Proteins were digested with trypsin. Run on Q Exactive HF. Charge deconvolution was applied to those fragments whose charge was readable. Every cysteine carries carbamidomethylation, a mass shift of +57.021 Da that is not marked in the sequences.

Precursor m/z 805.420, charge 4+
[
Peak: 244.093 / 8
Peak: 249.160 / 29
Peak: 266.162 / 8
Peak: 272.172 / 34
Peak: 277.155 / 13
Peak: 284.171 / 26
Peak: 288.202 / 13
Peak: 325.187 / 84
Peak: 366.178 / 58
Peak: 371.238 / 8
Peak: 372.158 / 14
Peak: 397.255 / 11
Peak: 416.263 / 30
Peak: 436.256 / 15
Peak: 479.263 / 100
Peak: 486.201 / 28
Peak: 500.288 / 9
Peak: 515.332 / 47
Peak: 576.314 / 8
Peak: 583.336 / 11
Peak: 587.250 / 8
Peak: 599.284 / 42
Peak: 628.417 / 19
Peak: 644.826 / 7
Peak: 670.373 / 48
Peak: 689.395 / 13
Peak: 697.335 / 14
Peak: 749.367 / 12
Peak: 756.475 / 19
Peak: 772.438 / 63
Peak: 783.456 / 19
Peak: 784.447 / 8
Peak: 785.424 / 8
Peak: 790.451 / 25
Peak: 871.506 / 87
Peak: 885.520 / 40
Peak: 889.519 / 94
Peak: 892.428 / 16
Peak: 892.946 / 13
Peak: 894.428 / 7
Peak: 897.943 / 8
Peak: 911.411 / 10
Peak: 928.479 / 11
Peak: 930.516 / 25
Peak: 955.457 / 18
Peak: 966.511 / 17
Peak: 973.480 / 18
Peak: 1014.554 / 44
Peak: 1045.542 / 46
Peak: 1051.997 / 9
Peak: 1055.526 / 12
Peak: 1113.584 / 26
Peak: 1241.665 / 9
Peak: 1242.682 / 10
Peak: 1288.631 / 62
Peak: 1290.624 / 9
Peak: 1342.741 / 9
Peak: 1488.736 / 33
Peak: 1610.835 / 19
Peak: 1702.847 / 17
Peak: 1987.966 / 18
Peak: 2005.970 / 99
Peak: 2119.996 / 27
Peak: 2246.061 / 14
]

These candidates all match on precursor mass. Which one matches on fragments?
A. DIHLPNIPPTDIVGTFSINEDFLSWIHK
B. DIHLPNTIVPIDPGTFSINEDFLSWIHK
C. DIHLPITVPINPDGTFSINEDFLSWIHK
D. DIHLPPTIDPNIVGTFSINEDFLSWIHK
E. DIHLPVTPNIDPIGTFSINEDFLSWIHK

C, DIHLPITVPINPDGTFSINEDFLSWIHK.

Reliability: 99%
Annotated peaks:
479.263: b4
2005.970: y17
889.519: b8
871.506: b8-H2O
325.187: int. PIN
772.438: b7-H2O
1288.631: y10
366.178: b3
670.373: y5
1045.542: y8
1488.736: y12
2119.996: y18
284.171: y2
790.451: b7
930.516: y7
783.456: y6
1987.966: y17-H2O
436.256: b8-H2O^2
689.395: b6
583.336: y4
397.255: y3
1051.997: y18-NH3^2
500.288: int. LSWI
266.162: y2-H2O
244.093: int. NE
576.314: b5
644.826: y10^2